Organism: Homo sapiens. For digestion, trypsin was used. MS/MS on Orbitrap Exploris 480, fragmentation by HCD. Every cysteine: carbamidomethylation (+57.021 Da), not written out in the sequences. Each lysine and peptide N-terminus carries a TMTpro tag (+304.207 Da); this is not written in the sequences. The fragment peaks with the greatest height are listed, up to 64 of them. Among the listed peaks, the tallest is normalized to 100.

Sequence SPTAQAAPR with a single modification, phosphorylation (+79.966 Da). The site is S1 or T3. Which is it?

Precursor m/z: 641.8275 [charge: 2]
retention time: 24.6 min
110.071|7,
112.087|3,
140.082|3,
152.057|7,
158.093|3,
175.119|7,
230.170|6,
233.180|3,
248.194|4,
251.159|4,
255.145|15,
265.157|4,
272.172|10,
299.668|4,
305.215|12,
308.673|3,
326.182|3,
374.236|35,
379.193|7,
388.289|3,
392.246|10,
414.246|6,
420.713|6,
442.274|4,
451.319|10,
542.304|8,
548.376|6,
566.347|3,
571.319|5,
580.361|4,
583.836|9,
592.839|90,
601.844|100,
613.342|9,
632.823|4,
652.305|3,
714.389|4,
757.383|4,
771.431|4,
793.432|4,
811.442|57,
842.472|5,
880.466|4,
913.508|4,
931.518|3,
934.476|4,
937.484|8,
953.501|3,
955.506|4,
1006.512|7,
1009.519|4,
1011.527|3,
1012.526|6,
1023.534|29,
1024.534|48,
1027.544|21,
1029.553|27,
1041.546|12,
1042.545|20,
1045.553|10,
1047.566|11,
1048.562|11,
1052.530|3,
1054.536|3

S(+79.97)PTAQAAPR, with S1 as the site. The signal assigned to y7 at 714.389 and y8 at 811.442 is compatible with S1 and not with T3.

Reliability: very high
Matched peaks:
prec-H3PO4++: 592.839
y8: 811.442
y2-NH3: 255.145
whole tag: 305.215
y2: 272.172
y6: 613.342
y5: 542.304
y1: 175.119
y4: 414.246
b6-H3PO4: 842.472
y8-H2O: 793.432
y7: 714.389
b5-H3PO4: 771.431
prec-H2O++: 632.823
b7-H3PO4: 913.508
y1-NH3: 158.093
y3-NH3: 326.182
Imm-R-NH3: 112.087
b3-H2O: 652.305